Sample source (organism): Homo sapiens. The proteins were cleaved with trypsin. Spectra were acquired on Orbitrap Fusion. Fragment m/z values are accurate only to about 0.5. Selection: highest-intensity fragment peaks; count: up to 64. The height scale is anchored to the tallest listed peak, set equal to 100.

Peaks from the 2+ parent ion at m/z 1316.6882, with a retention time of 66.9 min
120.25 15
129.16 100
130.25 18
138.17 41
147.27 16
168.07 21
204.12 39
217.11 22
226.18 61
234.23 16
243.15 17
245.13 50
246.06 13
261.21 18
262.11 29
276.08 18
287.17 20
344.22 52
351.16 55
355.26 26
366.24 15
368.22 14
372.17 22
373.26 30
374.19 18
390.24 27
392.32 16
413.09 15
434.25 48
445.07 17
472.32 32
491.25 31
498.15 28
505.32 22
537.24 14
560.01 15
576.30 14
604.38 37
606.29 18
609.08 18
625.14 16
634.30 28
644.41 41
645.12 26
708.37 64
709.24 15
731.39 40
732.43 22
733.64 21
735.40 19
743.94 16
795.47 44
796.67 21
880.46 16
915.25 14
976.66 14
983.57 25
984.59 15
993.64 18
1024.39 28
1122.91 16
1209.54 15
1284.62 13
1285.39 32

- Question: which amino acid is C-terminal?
  Lysine (K)

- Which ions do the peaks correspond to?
  129.16 y1-H2O, 204.12 y2, 234.23 a2, 245.13 b2-NH3, 262.11 b2, 351.16 y3, 372.17 b3-H2O, 373.26 b3-NH3, 390.24 b3, 498.15 y4, 606.29 a5, 634.30 b5, 708.37 y6, 709.24 y6 13C, 795.47 y7, 880.46 b7, 976.66 b8-NH3, 993.64 b8

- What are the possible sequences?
  FNKPFVFLMIEQNTKSPLFM(+15.99)GK - near certain

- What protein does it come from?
  Alpha-1-antitrypsin (SERPINA1, P01009), residues 390 to 411.

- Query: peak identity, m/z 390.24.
  m/z 390.24 corresponds to b3, i.e. the first 3 residues (FNK), charge 1+.